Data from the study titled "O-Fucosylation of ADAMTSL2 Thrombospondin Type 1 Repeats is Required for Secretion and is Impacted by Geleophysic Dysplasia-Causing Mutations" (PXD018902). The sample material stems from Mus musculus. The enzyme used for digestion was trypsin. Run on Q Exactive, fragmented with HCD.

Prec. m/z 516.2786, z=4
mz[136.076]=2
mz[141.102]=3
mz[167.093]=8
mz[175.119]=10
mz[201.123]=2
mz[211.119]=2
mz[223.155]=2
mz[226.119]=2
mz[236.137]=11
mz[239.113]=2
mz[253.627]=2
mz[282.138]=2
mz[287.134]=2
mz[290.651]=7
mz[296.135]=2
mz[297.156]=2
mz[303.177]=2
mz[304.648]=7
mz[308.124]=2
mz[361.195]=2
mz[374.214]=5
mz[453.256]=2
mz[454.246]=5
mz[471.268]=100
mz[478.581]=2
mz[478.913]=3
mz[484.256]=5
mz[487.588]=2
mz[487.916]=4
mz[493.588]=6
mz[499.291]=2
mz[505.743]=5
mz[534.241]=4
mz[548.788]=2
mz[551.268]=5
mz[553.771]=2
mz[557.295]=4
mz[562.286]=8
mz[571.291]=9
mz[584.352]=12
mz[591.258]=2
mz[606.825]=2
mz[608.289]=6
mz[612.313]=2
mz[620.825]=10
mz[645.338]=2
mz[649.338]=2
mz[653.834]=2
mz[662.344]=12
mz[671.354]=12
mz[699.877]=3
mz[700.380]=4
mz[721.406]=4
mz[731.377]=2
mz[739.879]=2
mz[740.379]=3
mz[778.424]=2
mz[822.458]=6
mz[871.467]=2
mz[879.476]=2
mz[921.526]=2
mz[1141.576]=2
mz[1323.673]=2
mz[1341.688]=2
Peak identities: none made
Proposed peptide: no reliable match
Precursor neutral mass: 2061.085 Da